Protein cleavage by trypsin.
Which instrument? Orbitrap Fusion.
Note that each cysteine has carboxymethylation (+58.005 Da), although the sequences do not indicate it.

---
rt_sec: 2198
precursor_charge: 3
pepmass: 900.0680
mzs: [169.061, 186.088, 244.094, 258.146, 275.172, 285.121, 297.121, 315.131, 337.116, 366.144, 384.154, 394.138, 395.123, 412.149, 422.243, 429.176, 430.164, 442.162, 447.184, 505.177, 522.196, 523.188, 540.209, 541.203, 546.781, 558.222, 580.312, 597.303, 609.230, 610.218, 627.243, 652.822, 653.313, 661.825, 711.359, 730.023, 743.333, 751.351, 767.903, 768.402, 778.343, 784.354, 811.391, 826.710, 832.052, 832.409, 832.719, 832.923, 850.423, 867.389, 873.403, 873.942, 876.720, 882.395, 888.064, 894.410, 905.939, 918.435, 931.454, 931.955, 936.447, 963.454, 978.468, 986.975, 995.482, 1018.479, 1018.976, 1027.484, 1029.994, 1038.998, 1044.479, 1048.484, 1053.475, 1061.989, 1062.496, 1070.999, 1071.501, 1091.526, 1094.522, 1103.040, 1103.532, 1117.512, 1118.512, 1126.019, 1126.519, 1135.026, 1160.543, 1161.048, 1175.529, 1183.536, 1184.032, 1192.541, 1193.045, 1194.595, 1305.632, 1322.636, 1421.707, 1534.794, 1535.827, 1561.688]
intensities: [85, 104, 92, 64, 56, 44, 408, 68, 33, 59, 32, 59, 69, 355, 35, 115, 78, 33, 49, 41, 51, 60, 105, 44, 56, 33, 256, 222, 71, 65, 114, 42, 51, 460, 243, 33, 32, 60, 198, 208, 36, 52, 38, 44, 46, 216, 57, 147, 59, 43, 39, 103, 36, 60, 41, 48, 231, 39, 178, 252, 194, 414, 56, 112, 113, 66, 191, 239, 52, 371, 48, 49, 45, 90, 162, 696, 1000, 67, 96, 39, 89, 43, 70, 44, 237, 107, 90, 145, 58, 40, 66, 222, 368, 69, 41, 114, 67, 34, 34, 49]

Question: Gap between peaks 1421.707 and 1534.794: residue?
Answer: Peak-to-peak difference 113.087; matches leucine or isoleucine (L/I), residue mass 113.084.

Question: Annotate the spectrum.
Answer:
  275.172 y2
  422.243 y3
  580.312 y5
  936.447 y9
  546.781 y10^2
  597.303 y11^2
  1322.636 y12
  661.825 y12^2
  1421.707 y13
  711.359 y13^2
  1534.794 y14
  767.903 y14^2
  905.939 y16^2
  963.454 y17^2
  1027.484 y18^2
  1070.999 y19^2
  1135.026 y20^2
  1192.541 y21^2
  315.131 b3
  430.164 b4
  558.222 b5
  258.146 y2-NH3
  918.435 y9-H2O
  652.822 y12-H2O^2
  653.313 y12-NH3^2
  873.942 y16-CH4SO^2
  931.454 y17-CH4SO^2
  995.482 y18-CH4SO^2
  1018.479 y18-H2O^2
  1018.976 y18-NH3^2
  1038.998 y19-CH4SO^2
  1061.989 y19-H2O^2
  1062.496 y19-NH3^2
  1126.019 y20-H2O^2
  1126.519 y20-NH3^2
  1160.543 y21-CH4SO^2
  1183.536 y21-H2O^2
  1184.032 y21-NH3^2
  169.061 b2-H2O
  297.121 b3-H2O
  412.149 b4-H2O
  540.209 b5-H2O
  627.243 b6-H2O
  186.088 int. GQ
  244.094 int. QD
  429.176 int. GQDQ
  768.402 y14^2 isotope
  931.955 y17-CH4SO^2 isotope
  1071.501 y19^2 isotope
  1161.048 y21-CH4SO^2 isotope
  1193.045 y21^2 isotope

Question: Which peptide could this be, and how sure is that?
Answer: EGQDQSQDM[Oxidation]ELVETRPSGDGTFQK
Estimated probability: 99%

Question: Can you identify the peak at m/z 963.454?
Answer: m/z 963.454 is y17^2: the last 17 residues (DMELVETRPSGDGTFQK), charge 2+.

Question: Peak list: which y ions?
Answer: y2, y3, y5, y9, y10, y11, y12, y13, y14, y16, y17, y18, y19, y20 and y21.

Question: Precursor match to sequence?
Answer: The theoretical value, m/z 900.0681, yields a relative error of -0.1 ppm.

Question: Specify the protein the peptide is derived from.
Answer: Ig-like domain-containing protein (A0A8D1X287), residues 346 to 369 (not unique: other genes encoding it, 213).